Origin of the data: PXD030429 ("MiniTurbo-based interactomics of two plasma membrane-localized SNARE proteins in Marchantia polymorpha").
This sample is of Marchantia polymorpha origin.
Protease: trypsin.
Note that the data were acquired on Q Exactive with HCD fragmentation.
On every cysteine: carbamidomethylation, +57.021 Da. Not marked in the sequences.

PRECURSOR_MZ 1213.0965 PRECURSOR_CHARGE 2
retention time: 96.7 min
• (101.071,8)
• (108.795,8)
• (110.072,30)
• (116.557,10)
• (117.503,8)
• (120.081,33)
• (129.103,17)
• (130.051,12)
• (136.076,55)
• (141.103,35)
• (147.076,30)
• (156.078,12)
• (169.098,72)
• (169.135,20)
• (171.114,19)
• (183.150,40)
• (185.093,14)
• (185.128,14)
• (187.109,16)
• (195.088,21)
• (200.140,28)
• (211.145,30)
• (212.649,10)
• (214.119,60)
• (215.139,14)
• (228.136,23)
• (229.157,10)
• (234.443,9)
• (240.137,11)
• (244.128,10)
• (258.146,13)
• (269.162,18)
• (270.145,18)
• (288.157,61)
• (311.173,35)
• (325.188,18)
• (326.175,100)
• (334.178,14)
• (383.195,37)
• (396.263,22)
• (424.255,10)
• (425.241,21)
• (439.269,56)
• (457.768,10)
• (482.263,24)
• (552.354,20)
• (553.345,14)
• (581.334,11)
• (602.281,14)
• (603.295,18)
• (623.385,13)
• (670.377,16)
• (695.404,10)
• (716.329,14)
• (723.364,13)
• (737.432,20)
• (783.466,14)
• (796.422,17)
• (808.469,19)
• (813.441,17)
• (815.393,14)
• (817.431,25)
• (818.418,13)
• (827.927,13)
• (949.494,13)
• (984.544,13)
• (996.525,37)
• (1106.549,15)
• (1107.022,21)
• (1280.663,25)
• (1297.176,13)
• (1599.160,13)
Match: VNPIDFENSEGNLGMANAILGHL
Reliability: 0.99
Other contenders: none
Formula: C105H165N29O35S; Calculated mass: 2424.1744 Da; Mass error: +1.7 ppm; Intensity explained: 30%; Backbone bonds with an ion: 12 of 22; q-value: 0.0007; Protein: Adenylosuccinate lyase (AXG93_2752s1670, A0A176VV32); Protein positions: 397-419; Measured neutral mass: 2424.178 Da; Specificity: one end was not made by the enzyme
What each peak is: y(2) 269.162; y(4) 439.269; y(5) 552.354; y(6) 623.385; y(7) 737.432; y(8) 808.469; y(10) 996.525; y(13) 1280.663; y(21)^2 1106.549; b(2) 214.119; b(3) 311.173; b(4) 424.255; b(7) 815.393; a(4) 396.263; int(NPI) 325.188; int(PIDFE) 602.281; int(PIDFEN) 716.329; H immonium 110.072; F immonium 120.081